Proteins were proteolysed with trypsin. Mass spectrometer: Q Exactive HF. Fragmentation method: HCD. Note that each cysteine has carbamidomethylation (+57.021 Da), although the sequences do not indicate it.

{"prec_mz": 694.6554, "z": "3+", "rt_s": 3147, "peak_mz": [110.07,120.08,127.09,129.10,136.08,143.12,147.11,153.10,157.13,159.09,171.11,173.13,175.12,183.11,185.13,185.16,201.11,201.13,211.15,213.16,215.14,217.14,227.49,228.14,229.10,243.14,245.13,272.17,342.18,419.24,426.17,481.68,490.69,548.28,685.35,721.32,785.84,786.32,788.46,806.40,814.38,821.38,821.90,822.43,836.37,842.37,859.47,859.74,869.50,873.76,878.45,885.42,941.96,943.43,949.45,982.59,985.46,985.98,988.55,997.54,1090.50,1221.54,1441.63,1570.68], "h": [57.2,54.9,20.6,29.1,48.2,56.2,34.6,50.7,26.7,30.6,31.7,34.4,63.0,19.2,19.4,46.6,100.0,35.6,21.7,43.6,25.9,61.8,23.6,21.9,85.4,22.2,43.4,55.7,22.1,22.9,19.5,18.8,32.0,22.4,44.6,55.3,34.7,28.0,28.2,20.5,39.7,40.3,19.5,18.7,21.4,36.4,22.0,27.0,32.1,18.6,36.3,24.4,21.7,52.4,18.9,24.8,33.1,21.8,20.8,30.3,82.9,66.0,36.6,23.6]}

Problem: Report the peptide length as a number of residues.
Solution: 17 amino acid residues.

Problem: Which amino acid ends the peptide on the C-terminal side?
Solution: That is arginine (R).

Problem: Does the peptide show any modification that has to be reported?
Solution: No reportable modification.

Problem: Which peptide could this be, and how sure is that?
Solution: {"AVPMIEGYMFEEHEMLR": "99%"}

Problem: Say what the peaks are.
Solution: 110.07 H immonium | 120.08 F immonium | 136.08 Y immonium | 143.12 a2 | 153.10 b2-H2O | 171.11 b2 | 175.12 y1 | 342.18 internal PMI | 419.24 y3 | 548.28 y4 | 685.35 y5 | 721.32 y11 2+ | 785.84 y12 2+ | 814.38 y6 | 842.37 y13 2+ | 943.43 y7 | 1090.50 y8 | 1221.54 y9 | 1441.63 y11 | 1570.68 y12

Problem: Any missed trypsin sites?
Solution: Missed cleavages: none.